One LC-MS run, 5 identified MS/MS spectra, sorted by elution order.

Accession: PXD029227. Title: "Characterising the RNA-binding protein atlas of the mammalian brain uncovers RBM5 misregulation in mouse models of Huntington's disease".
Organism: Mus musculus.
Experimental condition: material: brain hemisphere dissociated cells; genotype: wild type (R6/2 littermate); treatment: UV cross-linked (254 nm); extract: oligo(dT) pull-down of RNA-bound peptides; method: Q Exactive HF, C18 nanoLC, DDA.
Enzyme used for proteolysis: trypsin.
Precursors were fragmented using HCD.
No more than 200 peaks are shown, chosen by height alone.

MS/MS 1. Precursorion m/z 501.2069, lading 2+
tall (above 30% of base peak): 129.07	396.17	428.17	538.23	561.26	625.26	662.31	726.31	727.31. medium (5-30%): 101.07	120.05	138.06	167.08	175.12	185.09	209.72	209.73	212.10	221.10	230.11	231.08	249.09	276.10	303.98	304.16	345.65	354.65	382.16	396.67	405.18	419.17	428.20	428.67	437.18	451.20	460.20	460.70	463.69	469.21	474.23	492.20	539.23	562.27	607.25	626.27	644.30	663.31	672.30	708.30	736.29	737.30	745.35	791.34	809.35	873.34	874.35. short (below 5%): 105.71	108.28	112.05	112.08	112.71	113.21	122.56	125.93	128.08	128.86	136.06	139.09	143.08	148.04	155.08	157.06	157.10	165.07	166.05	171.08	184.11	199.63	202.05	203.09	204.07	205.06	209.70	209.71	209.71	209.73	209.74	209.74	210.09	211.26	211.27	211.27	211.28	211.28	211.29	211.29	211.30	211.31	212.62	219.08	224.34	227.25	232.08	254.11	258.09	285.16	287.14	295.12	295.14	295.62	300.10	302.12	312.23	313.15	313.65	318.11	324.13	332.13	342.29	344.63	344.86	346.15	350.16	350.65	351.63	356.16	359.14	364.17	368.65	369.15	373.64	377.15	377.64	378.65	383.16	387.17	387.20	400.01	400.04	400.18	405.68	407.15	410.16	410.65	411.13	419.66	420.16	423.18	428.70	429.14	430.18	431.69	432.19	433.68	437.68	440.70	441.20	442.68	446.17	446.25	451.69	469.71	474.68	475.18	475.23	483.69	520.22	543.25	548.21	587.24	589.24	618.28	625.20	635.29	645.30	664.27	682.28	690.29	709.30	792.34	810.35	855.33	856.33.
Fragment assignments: 726.31 y6 | 625.26 y5 | 662.31 y6-64 | 428.17 y7-18(2+) | 538.23 y4 | 561.26 y5-64 | 129.07 b2 | 727.31 y6 isotope | 101.07 a2 | 276.10 b3 | 663.31 y6-64 isotope | 249.09 M[Oxidation]T internal | 474.23 y4-64 | 626.27 y5 isotope | 428.67 y7-18(2+) isotope | 809.35 y7-64 | 708.30 y6-18 | 175.12 y1 | 405.18 y7-64(2+) | 221.10 M[Oxidation]T-28 internal | 451.20 y3 | 437.18 y7(2+) | 212.10 b3-64 | 873.34 y7 | 539.23 y4 isotope | 231.08 M[Oxidation]T-18 internal | 304.16 y2 | 469.21 precursor-64(2+) | 562.27 y5-64 isotope | 354.65 y6-18(2+) | 607.25 y5-18 | 463.69 y8-18(2+) | 492.20 precursor-18(2+) | 874.35 y7 isotope | 810.35 y7-64 isotope | 377.15 b4 | 405.68 y7-64(2+) isotope | 437.68 y7(2+) isotope | 855.33 y7-18 | 469.71 precursor-64(2+) isotope | 219.08 AM[Oxidation] internal | 359.14 b4-18 | 313.15 b4-64 | 856.33 y7-18 isotope | 709.30 y6-18 isotope | 258.09 b3-18 | 387.20 y3-64 | 446.17 b5-18 | 287.14 y2-17 | 475.23 y4-64 isotope | 520.22 y4-18 | 400.18 b5-64 | 232.08 M[Oxidation]T-18 internal isotope
Best hit: GAM[Oxidation]TSSM[Oxidation]ER, probability 99%
Matched intensity: 68%; Protein: Myelin expression factor 2 (Myef2, Q8C854); Location: 398-406; Species: Mus musculus

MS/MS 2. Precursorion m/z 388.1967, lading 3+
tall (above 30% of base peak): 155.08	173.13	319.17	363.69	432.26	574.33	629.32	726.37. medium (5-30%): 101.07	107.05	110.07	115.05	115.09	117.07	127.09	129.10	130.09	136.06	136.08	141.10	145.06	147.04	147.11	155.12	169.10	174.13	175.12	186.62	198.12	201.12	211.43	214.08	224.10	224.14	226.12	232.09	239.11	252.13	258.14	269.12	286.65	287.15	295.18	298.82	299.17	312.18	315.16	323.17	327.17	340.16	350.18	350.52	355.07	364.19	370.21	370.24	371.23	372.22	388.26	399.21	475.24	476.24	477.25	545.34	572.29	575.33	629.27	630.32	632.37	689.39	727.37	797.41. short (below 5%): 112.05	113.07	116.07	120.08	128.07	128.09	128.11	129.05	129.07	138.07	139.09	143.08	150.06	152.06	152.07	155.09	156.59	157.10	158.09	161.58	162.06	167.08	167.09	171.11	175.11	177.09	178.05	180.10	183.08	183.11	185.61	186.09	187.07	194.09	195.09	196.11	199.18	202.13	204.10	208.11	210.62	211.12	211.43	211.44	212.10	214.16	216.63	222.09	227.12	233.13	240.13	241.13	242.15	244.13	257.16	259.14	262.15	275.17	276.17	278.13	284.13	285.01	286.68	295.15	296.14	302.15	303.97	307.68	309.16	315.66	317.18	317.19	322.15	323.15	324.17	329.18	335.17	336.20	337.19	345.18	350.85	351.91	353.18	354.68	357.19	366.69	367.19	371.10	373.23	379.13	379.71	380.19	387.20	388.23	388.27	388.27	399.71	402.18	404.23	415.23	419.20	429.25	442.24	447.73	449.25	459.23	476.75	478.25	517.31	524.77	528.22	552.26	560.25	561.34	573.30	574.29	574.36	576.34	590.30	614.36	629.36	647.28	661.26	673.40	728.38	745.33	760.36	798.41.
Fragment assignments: 363.69 y6(2+) | 726.37 y6 | 629.32 y5 | 175.12 y1 | 226.12 GPA internal | 286.65 y4(2+) | 572.29 y4 | 323.17 PGPA internal | 110.07 H immonium | 475.24 y3 | 312.18 y2 | 727.37 y6 isotope | 364.19 y6(2+) isotope | 477.25 PGPAPG internal | 350.18 y10(3+) | 797.41 y7 | 136.08 Y immonium | 269.12 b4 | 630.32 y5 isotope | 115.05 b2 | 399.21 y7(2+) | 252.13 PGP internal | 350.52 y10(3+) isotope | 315.16 y5(2+) | 287.15 y4(2+) isotope | 573.30 y4 isotope | 798.41 y7 isotope | 212.10 b3 | 241.13 a4 | 447.73 y8(2+) | 552.26 PGPYH internal | 728.38 y6 2nd isotope | 419.20 b6-18 | 227.12 GPA internal isotope | 194.09 b3-18 | 158.09 y1-17 | 309.16 GPGP internal | 478.25 PGPAPG internal isotope | 399.71 y7(2+) isotope | 324.17 PGPA internal isotope | 295.15 y2-17 | 524.77 y10(2+) | 315.66 y5(2+) isotope | 156.59 y2(2+) | 350.85 y10(3+) 2nd isotope
Best hit: GGPGPAPGPYHR, probability 99%
Matched intensity: 32%; Protein: Serine/threonine-protein phosphatase 1 regulatory subunit 10 (Ppp1r10, Q80W00); Location: 694-705; Species: Mus musculus

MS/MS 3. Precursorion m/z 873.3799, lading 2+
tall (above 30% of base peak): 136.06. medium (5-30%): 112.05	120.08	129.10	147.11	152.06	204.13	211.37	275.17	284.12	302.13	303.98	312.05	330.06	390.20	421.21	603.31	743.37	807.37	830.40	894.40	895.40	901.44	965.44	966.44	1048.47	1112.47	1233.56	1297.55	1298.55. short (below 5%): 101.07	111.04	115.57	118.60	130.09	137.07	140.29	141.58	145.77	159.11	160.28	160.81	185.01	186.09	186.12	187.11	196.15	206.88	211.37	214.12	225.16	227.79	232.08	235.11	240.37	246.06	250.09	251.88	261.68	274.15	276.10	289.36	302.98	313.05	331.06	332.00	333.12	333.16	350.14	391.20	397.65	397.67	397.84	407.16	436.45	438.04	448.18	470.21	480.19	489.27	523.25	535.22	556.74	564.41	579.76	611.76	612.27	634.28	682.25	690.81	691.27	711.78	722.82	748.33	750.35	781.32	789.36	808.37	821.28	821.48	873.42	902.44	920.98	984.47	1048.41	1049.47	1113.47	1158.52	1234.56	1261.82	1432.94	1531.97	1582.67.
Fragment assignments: 390.20 y4 | 965.44 y10 | 302.13 b3 | 894.40 y9 | 275.17 y3 | 204.13 y2 | 807.37 y8 | 1048.47 y11-64 | 1112.47 y11 | 284.12 b3-18 | 830.40 y9-64 | 120.08 F immonium | 1233.56 y13-64 | 129.10 y1-18 | 966.44 y10 isotope | 603.31 y6 | 901.44 y10-64 | 1297.55 y13 | 743.37 y8-64 | 895.40 y9 isotope | 147.11 y1 | 1298.55 y13 isotope | 159.11 a2 | 187.11 b2 | 1049.47 y11-64 isotope | 634.28 b6 | 333.16 FGQ internal | 489.27 y5 | 902.44 y10-64 isotope | 781.32 b7 | 611.76 y12-18(2+) | 101.07 Q immonium | 186.12 y2-18 | 130.09 y1-17 | 1234.56 y13-64 isotope | 808.37 y8 isotope | 612.27 y12-18(2+) isotope | 407.16 SDFG internal | 556.74 y11(2+) | 391.20 y4 isotope | 350.14 SDF internal | 722.82 y14(2+) | 789.36 y8-18 | 750.35 y7 | 1582.67 y16-64 | 690.81 y14-64(2+) | 1113.47 y11 isotope | 480.19 FGQM[Oxidation] internal | 448.18 DFGQ internal | 333.12 GQM[Oxidation] internal
Best hit: VSDFGQM[Oxidation]ASGM[Oxidation]NVDAGK, probability 99%
Matched intensity: 53%; Protein: Microtubule-associated protein 2 (Map2, P20357); Location: 1056-1072; Species: Mus musculus

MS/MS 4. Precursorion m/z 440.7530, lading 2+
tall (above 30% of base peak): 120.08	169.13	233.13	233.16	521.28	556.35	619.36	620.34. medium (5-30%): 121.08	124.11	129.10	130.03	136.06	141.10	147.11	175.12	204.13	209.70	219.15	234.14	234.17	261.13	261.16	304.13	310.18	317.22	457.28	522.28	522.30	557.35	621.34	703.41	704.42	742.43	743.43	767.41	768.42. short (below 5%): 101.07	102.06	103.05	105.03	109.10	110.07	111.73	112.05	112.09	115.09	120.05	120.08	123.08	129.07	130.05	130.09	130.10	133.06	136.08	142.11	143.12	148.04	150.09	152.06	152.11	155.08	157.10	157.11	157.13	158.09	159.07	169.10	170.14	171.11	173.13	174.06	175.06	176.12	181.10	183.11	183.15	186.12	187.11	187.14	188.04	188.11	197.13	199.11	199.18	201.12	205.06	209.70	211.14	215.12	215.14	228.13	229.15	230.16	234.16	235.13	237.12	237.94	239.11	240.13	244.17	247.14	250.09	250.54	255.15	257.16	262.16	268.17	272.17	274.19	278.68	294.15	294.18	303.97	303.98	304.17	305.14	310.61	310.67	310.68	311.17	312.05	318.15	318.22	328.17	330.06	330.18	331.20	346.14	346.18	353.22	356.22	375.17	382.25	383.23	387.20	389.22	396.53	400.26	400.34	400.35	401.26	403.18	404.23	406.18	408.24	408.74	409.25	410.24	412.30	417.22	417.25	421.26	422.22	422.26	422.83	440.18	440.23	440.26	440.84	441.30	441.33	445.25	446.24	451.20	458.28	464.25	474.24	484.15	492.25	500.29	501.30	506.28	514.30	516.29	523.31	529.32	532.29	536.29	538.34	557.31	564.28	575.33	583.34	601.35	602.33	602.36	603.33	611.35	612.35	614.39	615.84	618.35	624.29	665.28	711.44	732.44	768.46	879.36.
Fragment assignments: 233.16 a2 | 120.08 F immonium | 233.13 M[Oxidation]L-28 internal | 620.34 y6 | 556.35 y6-64 | 521.28 y5 | 261.16 b2 | 767.41 y7 | 703.41 y7-64 | 621.34 y6 isotope | 457.28 y5-64 | 317.22 y3 | 557.35 y6-64 isotope | 304.13 VGM[Oxidation] internal | 204.13 y2 | 234.17 a2 isotope | 129.10 y1-18 | 219.15 FV-28 internal | 768.42 y7 isotope | 234.14 M[Oxidation]L-28 internal isotope | 261.13 M[Oxidation]L internal | 522.28 y5 isotope | 147.11 y1 | 121.08 F immonium isotope | 704.42 y7-64 isotope | 400.26 y4-64 | 205.06 GM[Oxidation] internal | 130.09 y1-17 | 262.16 b2 isotope | 417.22 VGM[Oxidation]L internal | 171.11 LG internal | 464.25 y4 | 186.12 y2-18 | 451.20 FVGM[Oxidation] internal | 417.25 b4 | 247.14 FV internal | 446.24 y4-18 | 458.28 y5-64 isotope | 143.12 LG-28 internal | 318.22 y3 isotope | 318.15 GM[Oxidation]L internal | 375.17 GM[Oxidation]LG internal | 304.17 FVG internal | 157.10 VG internal | 536.29 a5 | 187.11 y2-17 | 500.29 b5-64 | 564.28 b5 | 401.26 y4-64 isotope | 278.68 y6-64(2+) | 310.67 y6(2+) | 305.14 VGM[Oxidation] internal isotope
Best hit: LFVGM[Oxidation]LGK, probability 99%
Matched intensity: 64%

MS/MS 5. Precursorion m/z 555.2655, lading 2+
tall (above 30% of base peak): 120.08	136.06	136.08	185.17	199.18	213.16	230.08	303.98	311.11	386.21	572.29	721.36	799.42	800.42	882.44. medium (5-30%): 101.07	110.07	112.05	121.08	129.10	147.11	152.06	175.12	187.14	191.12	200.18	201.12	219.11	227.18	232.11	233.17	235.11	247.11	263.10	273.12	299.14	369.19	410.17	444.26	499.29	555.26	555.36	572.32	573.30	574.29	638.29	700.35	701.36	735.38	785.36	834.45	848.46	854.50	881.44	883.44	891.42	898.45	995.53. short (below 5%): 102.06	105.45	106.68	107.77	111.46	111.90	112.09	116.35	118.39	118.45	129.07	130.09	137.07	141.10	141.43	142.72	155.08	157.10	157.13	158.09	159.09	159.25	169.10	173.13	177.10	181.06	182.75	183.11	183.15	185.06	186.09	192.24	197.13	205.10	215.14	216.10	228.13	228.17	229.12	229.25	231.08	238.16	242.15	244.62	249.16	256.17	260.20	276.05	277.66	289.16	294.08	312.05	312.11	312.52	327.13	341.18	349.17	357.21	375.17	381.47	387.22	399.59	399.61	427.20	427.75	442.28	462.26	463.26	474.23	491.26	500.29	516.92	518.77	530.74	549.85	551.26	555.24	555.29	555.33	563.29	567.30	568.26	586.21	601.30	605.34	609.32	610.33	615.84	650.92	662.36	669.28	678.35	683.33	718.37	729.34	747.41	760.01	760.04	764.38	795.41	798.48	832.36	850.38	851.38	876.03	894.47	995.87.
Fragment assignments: 799.42 y7 | 136.08 Y immonium | 386.21 y4 | 311.11 b2 | 800.42 y7 isotope | 572.29 y5 | 700.35 y6 | 175.12 y1 | 101.07 Q immonium | 555.26 precursor(2+) | 247.11 b2-64 | 701.36 y6 isotope | 410.17 b3 | 573.30 y5 isotope | 369.19 y4-17 | 159.09 W immonium | 312.11 b2 isotope | 683.33 y6-17 | 474.23 b4-64 | 387.22 y4 isotope | 289.16 y3 | 158.09 y1-17 | 375.17 M[Oxidation]VQ internal | 112.09 R-17 immonium
Best hit: YM[Oxidation]VQWPGGR, probability 99%
Matched intensity: 26%; Protein: Constitutive coactivator of PPAR-gamma-like protein 2 (Fam120c, Q8C3F2); Location: 767-775; Species: Mus musculus